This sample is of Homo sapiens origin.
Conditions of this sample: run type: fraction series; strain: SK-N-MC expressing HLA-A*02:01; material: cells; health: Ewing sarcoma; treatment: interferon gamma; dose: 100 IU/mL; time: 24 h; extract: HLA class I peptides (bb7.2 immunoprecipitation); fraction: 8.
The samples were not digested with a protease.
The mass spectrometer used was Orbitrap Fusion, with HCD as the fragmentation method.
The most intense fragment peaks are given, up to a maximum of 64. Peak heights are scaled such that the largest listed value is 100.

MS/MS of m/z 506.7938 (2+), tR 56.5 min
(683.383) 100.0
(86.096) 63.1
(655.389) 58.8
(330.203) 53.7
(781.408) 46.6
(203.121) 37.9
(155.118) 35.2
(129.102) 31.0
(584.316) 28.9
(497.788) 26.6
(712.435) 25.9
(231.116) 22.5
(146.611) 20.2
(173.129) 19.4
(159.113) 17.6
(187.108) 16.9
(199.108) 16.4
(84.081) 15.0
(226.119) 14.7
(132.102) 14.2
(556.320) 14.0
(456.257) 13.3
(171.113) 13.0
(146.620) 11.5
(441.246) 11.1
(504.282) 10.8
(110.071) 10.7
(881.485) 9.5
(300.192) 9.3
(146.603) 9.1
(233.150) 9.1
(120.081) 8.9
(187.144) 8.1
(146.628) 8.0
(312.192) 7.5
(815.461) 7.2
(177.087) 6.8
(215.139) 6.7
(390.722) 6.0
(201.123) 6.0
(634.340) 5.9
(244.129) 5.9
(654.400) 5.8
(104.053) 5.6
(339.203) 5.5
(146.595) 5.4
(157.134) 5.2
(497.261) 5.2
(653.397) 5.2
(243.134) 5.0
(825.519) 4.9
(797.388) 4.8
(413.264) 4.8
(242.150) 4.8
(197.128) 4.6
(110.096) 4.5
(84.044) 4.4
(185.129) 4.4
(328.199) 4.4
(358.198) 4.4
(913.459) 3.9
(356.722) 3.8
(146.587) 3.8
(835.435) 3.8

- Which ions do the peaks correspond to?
  132.102	y1
233.150	y2
330.203	y3
185.129	b2
456.257	b4
584.316	b5
683.383	b6
390.722	b7^2+
881.485	b8
441.246	b8^2+
215.139	y2-H2O
312.192	y3-H2O
157.134	a2
556.320	a5
655.389	a6
497.788	p-H2O^2+
84.044	imm. Q-NH3
86.096	imm. L/I

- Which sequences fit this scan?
  1) ALRDQVPTL (99%)

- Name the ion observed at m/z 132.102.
  The ion y1 accounts for m/z 132.102: the last residue (L), charge 1+.

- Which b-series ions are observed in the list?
  b2, b4, b5, b6, b7 and b8.